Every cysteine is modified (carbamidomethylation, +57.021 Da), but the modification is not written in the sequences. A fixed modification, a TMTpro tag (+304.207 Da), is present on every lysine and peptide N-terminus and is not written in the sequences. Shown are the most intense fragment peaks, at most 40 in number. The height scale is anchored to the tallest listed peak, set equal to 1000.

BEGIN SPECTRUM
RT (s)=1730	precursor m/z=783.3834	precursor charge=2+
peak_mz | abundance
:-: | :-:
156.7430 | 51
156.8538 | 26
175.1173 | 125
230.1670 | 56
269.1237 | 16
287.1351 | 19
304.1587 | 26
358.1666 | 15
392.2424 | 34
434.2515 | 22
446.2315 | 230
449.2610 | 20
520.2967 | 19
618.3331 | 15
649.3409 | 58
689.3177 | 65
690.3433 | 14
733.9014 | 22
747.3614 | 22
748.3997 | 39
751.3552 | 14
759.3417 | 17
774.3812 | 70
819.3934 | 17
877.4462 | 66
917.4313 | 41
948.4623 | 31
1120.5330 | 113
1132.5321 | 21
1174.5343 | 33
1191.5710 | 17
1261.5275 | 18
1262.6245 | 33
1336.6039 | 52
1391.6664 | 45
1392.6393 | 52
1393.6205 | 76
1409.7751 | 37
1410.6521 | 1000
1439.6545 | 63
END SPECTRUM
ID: SGAEVEAGDAAER, probability 0.99
Mods: only the fixed ones | Formula: C57[13C]7H105N17[15N]2O26 | Precursor mass error: -8.4 ppm | Matched intensity: 39% | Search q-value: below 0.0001 | Order not shown by the fragments: A7-D9
Labelled peaks:
- y1, 175.1173
- y2, 304.1587
- y4, 446.2315
- y7, 689.3177
- y9, 917.4313
- y12, 1174.5343
- b1, 392.2424
- b2, 449.2610
- b3, 520.2967
- b4, 649.3409
- b5, 748.3997
- b6, 877.4462
- b9, 1120.5330
- b10, 1191.5710
- b11, 1262.6245
- b12, 1391.6664
- y2-NH3, 287.1351
- y3-NH3, 358.1666
- parent-H2O 2+, 774.3812

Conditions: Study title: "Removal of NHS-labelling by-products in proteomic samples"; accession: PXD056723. Species in the dataset: Homo sapiens and Bos taurus. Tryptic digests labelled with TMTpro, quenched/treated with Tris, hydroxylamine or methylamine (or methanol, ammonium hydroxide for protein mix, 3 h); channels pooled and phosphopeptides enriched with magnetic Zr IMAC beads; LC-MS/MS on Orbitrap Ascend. The sample: strain: Expi293; material: cell line tryptic peptides; treatment: Tris quench. The protease used was trypsin. Instrument: Orbitrap Ascend; fragmentation: HCD.